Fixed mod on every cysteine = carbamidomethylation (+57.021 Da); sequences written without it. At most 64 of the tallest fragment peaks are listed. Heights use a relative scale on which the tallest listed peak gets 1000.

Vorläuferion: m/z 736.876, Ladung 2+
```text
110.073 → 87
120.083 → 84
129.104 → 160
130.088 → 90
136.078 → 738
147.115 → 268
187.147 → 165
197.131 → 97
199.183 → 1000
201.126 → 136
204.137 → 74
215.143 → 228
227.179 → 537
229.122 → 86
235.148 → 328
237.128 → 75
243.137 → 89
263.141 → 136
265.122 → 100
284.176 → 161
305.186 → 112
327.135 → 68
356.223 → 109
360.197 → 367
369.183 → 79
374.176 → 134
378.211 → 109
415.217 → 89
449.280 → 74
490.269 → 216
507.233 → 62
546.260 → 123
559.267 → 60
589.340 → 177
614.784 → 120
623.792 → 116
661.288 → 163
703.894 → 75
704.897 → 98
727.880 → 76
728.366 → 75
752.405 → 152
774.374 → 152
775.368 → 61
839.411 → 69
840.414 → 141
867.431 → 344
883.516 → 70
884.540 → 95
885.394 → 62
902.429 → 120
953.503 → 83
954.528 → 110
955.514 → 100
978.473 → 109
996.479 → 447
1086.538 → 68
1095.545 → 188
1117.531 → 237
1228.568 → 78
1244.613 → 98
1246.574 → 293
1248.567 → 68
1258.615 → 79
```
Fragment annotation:
147.115: y1 +K
284.176: y2 +H
415.217: y3 +M
546.260: y4 +M
661.288: y5 +D
774.374: y6 +L
902.429: y7 +Q
1117.531: y9 +SQ
559.267: y9^2
1246.574: y10 +E
623.792: y10^2
227.179: b2 +LI
356.223: b3 +E
129.104: y1-H2O
130.088: y1-NH3
507.233: y8-NH3^2
1228.568: y10-H2O
614.784: y10-H2O^2
199.183: a2
728.366: parent-NH3^2
110.073: immonium H
Possible sequences:
* LIESQQLDMMHK - 99%
Modified residues: none; Formula: C62H105N17O20S2; Monoisotopic mass: 1471.7163 Da; Bond coverage: 9 of 11; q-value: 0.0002; From protein: Glutamyl-tRNA reductase (hemA, A0A1D2KTM0); Position in protein: 172-183; Neutral mass: 1471.737 Da

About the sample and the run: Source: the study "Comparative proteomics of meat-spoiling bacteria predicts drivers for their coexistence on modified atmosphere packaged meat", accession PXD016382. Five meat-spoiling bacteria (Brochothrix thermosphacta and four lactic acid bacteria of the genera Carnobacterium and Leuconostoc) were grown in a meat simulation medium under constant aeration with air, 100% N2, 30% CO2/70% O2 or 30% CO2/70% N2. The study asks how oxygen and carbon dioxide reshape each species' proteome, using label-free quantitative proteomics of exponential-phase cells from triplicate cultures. The sample: material: bacterial cells; medium: meat simulation medium; time: exponential growth phase. Cleaved with trypsin. Run on Q Exactive HF-X, fragmented with HCD.